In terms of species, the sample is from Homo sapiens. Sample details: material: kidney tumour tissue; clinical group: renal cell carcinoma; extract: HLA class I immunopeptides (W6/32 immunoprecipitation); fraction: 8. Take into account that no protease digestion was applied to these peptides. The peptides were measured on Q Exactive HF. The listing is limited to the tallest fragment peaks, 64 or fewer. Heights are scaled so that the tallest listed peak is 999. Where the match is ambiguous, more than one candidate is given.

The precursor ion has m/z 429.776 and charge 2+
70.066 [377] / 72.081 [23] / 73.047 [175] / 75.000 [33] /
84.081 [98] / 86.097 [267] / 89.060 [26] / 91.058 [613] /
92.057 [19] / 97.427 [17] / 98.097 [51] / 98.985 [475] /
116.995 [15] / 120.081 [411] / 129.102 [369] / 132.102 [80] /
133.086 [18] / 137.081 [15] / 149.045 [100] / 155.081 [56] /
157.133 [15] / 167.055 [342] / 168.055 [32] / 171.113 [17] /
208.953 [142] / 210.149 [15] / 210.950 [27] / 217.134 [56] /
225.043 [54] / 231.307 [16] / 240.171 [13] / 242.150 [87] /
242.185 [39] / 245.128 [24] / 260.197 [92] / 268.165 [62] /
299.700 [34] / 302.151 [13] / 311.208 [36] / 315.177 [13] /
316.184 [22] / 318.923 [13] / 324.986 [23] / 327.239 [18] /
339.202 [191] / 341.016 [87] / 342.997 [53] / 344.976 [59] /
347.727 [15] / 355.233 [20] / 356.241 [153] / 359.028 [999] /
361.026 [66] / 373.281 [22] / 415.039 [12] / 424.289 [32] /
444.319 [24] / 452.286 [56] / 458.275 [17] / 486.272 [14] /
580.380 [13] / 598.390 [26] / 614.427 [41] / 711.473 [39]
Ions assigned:
132.102  y1 +I
260.197  y2 +K
373.281  y3 +I
444.319  y4 +A
614.427  y6 +GL
711.473  y7 +P
356.241  y7^2
245.128  b2 +FP
302.151  b3 +G
486.272  b5 +LA
242.185  y2-H2O
347.727  y7-NH3^2
217.134  a2
458.275  a5
242.150  int(GLA)
268.165  int(PGL)
339.202  int(PGLA)
355.233  int(GLAI)
452.286  int(PGLAI)
580.380  int(PGLAIK)
70.066  immonium P
84.081  immonium K-NH3
86.097  immonium L/I
120.081  immonium F
Sequence: FPGLAIKI
Confidence: 99%
PTMs: none | Theoretical neutral mass: 857.5375 Da | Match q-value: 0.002 | Order taken from the database: none